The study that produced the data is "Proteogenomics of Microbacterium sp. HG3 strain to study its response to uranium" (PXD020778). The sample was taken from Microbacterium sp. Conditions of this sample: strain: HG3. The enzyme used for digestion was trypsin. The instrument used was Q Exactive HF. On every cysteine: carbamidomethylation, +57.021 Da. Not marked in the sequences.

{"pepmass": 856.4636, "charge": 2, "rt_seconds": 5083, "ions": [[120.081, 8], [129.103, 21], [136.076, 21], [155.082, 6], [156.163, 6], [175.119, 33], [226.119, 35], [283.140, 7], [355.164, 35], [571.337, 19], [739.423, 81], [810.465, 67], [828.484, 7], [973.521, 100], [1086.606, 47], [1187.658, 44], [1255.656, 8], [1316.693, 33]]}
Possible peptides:
#1 IGPQETLYAPAPLWR - 0.99
Chemical formula: C81H122N20O21
Precursor mass error: +1.9 ppm
Intensity explained: 85%
Measured neutral mass: 1710.913 Da
Peaks accounted for: y8 = 973.521, y6 = 739.423, y7 = 810.465, y9 = 1086.606, y10 = 1187.658, internal PQ = 226.119, y1 = 175.119, y11 = 1316.693, imm Y = 136.076, y4 = 571.337, internal GPQ = 283.140, internal GP = 155.082